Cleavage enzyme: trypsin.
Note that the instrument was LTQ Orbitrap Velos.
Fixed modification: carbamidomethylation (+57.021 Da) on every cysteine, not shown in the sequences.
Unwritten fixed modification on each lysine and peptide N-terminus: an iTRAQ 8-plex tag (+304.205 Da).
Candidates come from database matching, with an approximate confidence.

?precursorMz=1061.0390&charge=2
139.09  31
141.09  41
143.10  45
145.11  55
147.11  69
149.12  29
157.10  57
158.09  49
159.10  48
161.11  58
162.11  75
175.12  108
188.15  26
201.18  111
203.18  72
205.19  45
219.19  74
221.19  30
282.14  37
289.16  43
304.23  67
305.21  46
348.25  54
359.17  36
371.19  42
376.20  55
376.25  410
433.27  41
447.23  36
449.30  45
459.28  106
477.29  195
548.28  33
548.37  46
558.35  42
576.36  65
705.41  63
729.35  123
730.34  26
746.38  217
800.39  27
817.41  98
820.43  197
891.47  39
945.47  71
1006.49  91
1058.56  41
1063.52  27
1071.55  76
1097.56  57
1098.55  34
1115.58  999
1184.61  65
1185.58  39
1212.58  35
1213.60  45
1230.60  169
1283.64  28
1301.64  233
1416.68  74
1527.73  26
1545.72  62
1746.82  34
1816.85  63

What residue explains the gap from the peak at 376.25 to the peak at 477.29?
Taking the difference yields 101.04, in agreement with threonine (T), residue mass 101.05.

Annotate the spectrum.
175.12  y1 +R
289.16  y3 +GG
376.20  y4 +S
447.23  y5 +A
548.28  y6 +T
746.38  y8 +PT
817.41  y9 +A
945.47  y11 +GA
1058.56  y12 +L
1115.58  y13 +G
1230.60  y14 +N[+0.9840]
1301.64  y15 +A
1416.68  y16 +D
1545.72  y17 +E
376.25  b1 +A
477.29  b2 +T
576.36  b3 +V
705.41  b4 +E
820.43  b5 +D
891.47  b6 +A
1006.49  b7 +N[+0.9840]
1063.52  b8 +G
158.09  y1-17
359.17  y4-17
729.35  y8-17
800.39  y9-17
1097.56  y13-18
1098.55  y13-17
1212.58  y14-18
1213.60  y14-17
1283.64  y15-18
1527.73  y17-18
459.28  b2-18
558.35  b3-18
348.25  a1
449.30  a2
548.37  a3
371.19  int(APTT)

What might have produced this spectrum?
ATVEDAN[+0.9840]GLGAAPTTASGGR
Est. probability: 99%
Competing matches: none found

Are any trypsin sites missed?
There are none.

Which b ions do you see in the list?
b1, b2, b3, b4, b5, b6, b7 and b8.

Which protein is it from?
Mucin-associated surface protein (MASP1, B7G1A2), residues 542 to 561.